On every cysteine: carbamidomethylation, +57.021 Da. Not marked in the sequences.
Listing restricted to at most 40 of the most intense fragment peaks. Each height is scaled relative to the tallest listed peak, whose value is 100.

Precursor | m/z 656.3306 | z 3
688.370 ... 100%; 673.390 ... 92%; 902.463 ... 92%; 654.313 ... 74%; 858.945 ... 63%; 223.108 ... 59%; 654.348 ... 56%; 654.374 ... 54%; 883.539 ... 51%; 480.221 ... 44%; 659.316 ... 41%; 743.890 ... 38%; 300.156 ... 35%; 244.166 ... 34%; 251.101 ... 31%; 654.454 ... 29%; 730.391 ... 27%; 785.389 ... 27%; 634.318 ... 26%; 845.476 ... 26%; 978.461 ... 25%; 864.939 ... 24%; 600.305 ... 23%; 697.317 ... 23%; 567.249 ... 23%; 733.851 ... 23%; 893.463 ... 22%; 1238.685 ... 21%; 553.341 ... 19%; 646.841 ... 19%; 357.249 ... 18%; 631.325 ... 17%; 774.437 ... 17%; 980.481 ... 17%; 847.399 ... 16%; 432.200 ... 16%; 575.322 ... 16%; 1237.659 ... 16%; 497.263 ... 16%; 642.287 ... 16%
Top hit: YSGDAVHPSWQSVGHVIK
Est. probability: 0.60
Marked peaks:
| m/z | ion |
|---|---|
| 223.108 | a2 |
| 251.101 | b2 |
| 553.341 | y5 |
| 858.945 | y16 2+ |
| 893.463 | y17-H2O 2+ |
| 902.463 | y17 2+ |
| 1237.659 | y11 |

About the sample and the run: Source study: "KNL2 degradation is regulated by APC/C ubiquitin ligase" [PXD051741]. The analysed material came from Arabidopsis thaliana. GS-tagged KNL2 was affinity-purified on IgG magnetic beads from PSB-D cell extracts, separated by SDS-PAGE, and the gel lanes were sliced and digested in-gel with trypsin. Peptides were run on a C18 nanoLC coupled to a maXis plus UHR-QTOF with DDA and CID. Sample conditions: extract: IgG bead affinity purification, in-gel tryptic digest. The sample was digested using trypsin. The mass spectrometer used for acquisition was maXis.